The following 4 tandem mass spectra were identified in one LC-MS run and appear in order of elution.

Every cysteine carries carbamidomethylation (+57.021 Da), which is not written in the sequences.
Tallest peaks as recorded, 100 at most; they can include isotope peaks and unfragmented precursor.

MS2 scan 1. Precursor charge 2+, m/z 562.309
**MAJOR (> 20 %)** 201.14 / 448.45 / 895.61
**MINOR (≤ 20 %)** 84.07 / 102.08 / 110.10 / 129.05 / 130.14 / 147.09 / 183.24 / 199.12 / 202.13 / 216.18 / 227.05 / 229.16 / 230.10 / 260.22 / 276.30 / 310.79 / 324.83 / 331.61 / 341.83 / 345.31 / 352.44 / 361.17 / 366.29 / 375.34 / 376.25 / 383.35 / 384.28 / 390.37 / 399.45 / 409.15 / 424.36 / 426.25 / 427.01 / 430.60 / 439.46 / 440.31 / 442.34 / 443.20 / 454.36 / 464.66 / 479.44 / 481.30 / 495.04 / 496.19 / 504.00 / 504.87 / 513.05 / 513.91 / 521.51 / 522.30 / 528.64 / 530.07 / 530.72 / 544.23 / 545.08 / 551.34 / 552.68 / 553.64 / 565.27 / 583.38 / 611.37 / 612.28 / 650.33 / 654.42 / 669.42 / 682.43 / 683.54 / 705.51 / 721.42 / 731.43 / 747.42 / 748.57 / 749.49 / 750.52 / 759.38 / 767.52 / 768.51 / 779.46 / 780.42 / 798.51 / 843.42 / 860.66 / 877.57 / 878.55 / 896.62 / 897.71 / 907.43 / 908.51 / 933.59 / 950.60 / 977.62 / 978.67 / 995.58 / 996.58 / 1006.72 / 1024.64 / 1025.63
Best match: VEPERAPPTK [0.99]
Fragment assignments:
| m/z | ion |
|---|---|
| 448.45 | y8^2 |
| 895.61 | y8 |
| 201.14 | a2 |
| 896.62 | y8 isotope |
| 229.16 | b2 |
| 513.05 | y9^2 |
| 439.46 | y8-18^2 |
| 147.09 | y1 |
| 442.34 | y4 |
| 682.43 | b6 |
| 878.55 | y8-17 |
| 877.57 | y8-18 |
| 977.62 | b9 |
| 345.31 | y3 |
| 669.42 | y6 |
| 798.51 | y7 |
| 683.54 | b6 isotope |
| 978.67 | b9 isotope |
| 443.20 | y4 isotope |

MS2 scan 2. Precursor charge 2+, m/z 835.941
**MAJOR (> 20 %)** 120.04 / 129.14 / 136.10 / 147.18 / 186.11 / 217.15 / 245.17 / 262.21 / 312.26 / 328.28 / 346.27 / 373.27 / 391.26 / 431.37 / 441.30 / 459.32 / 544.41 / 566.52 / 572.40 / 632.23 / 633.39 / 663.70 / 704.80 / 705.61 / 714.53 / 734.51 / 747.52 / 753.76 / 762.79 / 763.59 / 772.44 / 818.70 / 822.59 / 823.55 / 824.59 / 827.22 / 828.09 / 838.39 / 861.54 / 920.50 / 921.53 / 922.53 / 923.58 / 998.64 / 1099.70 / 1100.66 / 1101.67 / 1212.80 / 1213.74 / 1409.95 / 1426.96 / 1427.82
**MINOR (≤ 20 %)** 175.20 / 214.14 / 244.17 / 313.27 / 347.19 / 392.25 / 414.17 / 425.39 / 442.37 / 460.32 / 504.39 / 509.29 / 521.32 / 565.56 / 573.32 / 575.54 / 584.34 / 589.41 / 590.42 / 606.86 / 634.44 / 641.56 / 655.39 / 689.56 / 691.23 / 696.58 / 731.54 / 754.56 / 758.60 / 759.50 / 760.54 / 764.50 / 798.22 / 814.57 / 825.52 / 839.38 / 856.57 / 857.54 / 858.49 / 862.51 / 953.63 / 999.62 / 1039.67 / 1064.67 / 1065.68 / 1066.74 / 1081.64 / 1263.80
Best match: FPTLITHNDKLEDK [0.99]
Fragment assignments:
| m/z | ion |
|---|---|
| 762.79 | y13^2 |
| 827.22 | prec-18^2 |
| 1099.70 | y9 |
| 1100.66 | y9 isotope |
| 632.23 | y5 |
| 262.21 | y2 |
| 1212.80 | y10 |
| 705.61 | b12^2 |
| 998.64 | y8 |
| 1213.74 | y10 isotope |
| 459.32 | b4 |
| 217.15 | a2 |
| 245.17 | b2 |
| 544.41 | a5 |
| 663.70 | y11^2 |
| 129.14 | y1-18 |
| 147.18 | y1 |
| 373.27 | y3-18 |
| 346.27 | b3 |
| 391.26 | y3 |
| 572.40 | b5 |
| 441.30 | b4-18 |
| 747.52 | y6 |
| 861.54 | y7 |
| 1427.82 | y12 isotope |
| 1426.96 | y12 |
| 431.37 | a4 or y7^2 |
| 328.28 | b3-18 |
| 1409.95 | b12 |
| 504.39 | y4 |
| 999.62 | y8 isotope |
| 606.86 | y10^2 |
| 1039.67 | b9 |
| 862.51 | y7 isotope |
| 1263.80 | b11-17 |
| 460.32 | b4 isotope |
| 1081.64 | y9-18 |
| 655.39 | b6-18 |
| 244.17 | y2-18 |

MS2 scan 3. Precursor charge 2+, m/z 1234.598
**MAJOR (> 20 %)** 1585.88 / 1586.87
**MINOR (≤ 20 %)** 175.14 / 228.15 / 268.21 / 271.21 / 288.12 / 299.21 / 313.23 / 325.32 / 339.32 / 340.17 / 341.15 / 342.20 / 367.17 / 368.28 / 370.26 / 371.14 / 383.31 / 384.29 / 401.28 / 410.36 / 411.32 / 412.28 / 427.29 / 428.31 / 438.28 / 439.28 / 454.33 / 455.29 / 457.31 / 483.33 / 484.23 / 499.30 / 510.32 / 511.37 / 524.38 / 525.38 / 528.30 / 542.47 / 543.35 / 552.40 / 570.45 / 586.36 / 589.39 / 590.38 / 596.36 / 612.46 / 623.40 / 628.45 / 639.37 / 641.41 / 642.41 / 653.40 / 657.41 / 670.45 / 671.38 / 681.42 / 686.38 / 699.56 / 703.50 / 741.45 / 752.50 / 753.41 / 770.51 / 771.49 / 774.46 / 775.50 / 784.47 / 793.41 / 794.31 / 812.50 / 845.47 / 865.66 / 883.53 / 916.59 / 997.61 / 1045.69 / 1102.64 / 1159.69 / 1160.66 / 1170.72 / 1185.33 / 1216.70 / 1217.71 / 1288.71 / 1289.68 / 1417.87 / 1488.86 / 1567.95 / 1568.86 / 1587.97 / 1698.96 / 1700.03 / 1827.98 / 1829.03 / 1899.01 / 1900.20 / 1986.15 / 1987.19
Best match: AAAGVISAEIPAEEGGEAAANPTSER [0.99]
Fragment assignments:
| m/z | ion |
|---|---|
| 1585.88 | y16 |
| 1586.87 | y16 isotope |
| 370.26 | b5 |
| 770.51 | b9 |
| 589.39 | y5 |
| 342.20 | a5 |
| 1698.96 | y17 |
| 1159.69 | y12 |
| 483.33 | b6 |
| 271.21 | b4 |
| 703.50 | y6 |
| 916.59 | y9 |
| 774.46 | y7 |
| 1700.03 | y17 isotope |
| 752.50 | b9-18 |
| 1288.71 | y13 |
| 570.45 | b7 |
| 845.47 | y8 |
| 1986.15 | y20 |
| 1289.68 | y13 isotope |
| 771.49 | b9 isotope |
| 1488.86 | y15 |
| 883.53 | b10 |
| 1829.03 | y18 isotope |
| 623.40 | b8-18 |
| 1987.19 | y20 isotope |
| 641.41 | b8 |
| 1160.66 | y12 isotope |
| 1827.98 | y18 |
| 552.40 | b7-18 |
| 175.14 | y1 |
| 590.38 | y5 isotope |
| 1102.64 | y11 |
| 371.14 | b5 isotope |
| 484.23 | b6 isotope |
| 1417.87 | y14 |
| 686.38 | y6-17 |
| 865.66 | b10-18 |
| 1899.01 | y19 |
| 775.50 | y7 isotope |
| 1900.20 | y19 isotope |
| 753.41 | b9-18 isotope |
| 642.41 | b8 isotope |
| 1045.69 | y10 |
| 542.47 | a7 |

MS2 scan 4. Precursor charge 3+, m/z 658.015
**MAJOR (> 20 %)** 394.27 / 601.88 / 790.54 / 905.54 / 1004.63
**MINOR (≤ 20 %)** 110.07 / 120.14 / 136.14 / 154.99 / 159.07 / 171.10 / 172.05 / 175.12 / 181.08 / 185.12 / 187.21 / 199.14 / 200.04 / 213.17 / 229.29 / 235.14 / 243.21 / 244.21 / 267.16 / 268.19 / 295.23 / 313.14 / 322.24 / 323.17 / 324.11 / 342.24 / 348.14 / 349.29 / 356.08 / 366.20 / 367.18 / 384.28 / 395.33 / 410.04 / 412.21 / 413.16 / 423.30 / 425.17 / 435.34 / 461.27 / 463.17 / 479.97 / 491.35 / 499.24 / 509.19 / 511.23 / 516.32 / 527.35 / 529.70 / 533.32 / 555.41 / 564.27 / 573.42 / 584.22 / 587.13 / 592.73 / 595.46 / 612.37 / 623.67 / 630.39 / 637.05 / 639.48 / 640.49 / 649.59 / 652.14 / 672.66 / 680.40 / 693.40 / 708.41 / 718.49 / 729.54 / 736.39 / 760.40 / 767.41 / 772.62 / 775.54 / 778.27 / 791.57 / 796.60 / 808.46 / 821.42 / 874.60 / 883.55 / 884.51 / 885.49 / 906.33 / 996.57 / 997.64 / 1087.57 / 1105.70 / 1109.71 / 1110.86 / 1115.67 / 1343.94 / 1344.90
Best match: QAASASLPHLLFYGPTGGGK [0.98]
Fragment assignments:
| m/z | ion |
|---|---|
| 672.66 | y13^2 |
| 652.14 | prec-18^3 |
| 996.57 | y10 |
| 423.30 | b9-18^2 |
| 136.14 | immonium Y |
| 997.64 | y10 isotope |
| 883.55 | y9 |
| 120.14 | immonium F |
| 516.32 | y6 or b6 |
| 772.62 | y15^2 |
| 573.42 | y7 |
| 736.39 | y8 |
| 708.41 | b8-18 |
| 1109.71 | y11 |
| 110.07 | immonium H |
| 884.51 | y9 isotope |
| 612.37 | b7-17 |
| 1110.86 | y11 isotope |

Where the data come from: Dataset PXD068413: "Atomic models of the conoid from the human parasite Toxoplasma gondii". The sample analysed here came from Toxoplasma gondii. The proteins had been digested by trypsin. Mass spectrometer used: Orbitrap Eclipse. Expect fragment mass errors of up to 0.5 m/z.